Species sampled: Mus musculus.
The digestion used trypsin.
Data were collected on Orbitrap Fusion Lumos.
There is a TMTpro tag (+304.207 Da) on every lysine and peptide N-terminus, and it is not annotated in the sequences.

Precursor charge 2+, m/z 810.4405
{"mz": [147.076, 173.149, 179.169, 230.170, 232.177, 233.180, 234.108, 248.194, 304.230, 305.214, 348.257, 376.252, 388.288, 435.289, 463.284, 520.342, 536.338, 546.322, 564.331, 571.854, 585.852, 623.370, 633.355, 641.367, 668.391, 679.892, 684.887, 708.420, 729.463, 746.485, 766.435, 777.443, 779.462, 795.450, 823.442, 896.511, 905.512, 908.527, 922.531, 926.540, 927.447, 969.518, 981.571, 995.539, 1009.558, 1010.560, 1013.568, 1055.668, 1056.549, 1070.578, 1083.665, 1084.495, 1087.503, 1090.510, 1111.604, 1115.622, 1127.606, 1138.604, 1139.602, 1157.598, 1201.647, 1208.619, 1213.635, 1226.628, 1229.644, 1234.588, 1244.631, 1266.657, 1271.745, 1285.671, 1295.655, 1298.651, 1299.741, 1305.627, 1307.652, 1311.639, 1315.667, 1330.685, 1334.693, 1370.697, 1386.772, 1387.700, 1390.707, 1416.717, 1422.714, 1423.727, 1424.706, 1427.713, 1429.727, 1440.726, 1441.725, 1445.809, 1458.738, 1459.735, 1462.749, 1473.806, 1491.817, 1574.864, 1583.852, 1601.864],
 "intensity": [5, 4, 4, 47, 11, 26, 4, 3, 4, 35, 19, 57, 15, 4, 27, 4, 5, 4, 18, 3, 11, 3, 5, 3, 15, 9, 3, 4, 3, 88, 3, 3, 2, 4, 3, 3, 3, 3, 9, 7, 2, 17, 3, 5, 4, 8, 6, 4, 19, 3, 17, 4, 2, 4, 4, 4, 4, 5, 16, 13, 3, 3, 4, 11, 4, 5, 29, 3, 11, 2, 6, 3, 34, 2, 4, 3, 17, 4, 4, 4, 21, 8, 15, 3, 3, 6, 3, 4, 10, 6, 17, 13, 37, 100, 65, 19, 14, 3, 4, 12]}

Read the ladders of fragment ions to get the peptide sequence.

Precursor m/z 810.4405, charge 2+, neutral mass 1618.866 Da.

y ladder as read from the C-terminus, with water plus a proton (19.018) as the base:
y1 147.076: +128.058 = Q
y2 234.108: +87.032 = S
y 969.518: +735.410 = an unread stretch
y 1056.549: +87.031 = S
y 1157.598: +101.049 = T
y 1244.631: +87.033 = S
Intact peptide (MH+) less the final y ion: 375.24 = A with the terminal +304.21

b ladder as read from the N-terminus, with a proton (1.007) as the base:
b1 376.252: +375.245 = A with the terminal +304.21
b2 463.284: +87.032 = S
b3 564.331: +101.047 = T
b5 1083.665: +519.334 = a gap, perhaps K(+304.21) + S
b7 1299.741: +216.076 = a gap, perhaps C + L/I, or D + T, or E + S
b8 1386.772: +87.031 = S
b9 1473.806: +87.034 = S
End of the b ladder to MH+ - H2O: 128.06 = Q

Across the two ladders, b 1083.665 to the complement of y 969.518: 432.30 = K(+304.21)

Combined: ASTSK[gap 216.076]SSQ. These steps give only the mass of each gap.

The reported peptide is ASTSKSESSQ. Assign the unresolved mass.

SE accounts for the 216.076 gap (calc. 216.075).
The whole peptide comes to 1618.866 Da, against 1618.866 measured.

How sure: very high, 99%
Matched peaks: 147.076: y1; 234.108: y2; 969.518: y6; 1056.549: y7; 1157.598: y8; 1244.631: y9; 376.252: b1; 463.284: b2; 564.331: b3; 1083.665: b5; 585.852: b6(2+); 1299.741: b7; 1386.772: b8; 1473.806: b9; 1226.628: y9-18; 546.322: b3-18; 633.355: b4-18; 641.367: b7-18(2+); 684.887: b8-18(2+); 348.257: a1; 435.289: a2; 536.338: a3; 1055.668: a5; 1271.745: a7; 1445.809: a9; 708.420: internal-STSK; 305.214: cleaved tag